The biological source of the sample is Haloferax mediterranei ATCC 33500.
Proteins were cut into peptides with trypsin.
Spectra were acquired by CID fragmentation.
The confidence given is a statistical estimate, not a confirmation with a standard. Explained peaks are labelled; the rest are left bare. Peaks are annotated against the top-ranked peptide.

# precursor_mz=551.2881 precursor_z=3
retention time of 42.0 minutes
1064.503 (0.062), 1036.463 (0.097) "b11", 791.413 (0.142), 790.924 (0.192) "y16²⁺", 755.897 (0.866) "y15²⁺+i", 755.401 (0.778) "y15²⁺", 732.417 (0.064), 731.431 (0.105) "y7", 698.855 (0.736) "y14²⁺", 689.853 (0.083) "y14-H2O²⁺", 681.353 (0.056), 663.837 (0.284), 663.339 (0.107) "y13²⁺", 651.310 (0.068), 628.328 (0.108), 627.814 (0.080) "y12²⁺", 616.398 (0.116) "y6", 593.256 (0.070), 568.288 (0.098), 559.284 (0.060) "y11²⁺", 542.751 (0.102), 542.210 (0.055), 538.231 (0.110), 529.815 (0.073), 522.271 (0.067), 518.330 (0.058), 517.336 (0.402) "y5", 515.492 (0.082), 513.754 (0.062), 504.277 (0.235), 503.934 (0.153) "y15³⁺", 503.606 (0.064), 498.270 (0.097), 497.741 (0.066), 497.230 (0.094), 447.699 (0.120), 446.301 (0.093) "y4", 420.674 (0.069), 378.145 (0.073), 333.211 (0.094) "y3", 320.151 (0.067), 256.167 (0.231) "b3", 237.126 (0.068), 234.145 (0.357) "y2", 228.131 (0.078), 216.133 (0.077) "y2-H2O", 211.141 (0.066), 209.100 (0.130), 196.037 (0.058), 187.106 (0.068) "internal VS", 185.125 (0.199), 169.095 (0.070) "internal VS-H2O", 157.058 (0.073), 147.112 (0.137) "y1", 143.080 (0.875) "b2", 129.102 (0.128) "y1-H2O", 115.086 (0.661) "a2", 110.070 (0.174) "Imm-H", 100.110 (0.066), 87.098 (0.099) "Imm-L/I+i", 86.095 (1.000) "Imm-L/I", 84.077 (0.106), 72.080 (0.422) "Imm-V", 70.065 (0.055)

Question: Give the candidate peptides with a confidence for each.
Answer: AAIAAHEEGADVAIVSK [0.90]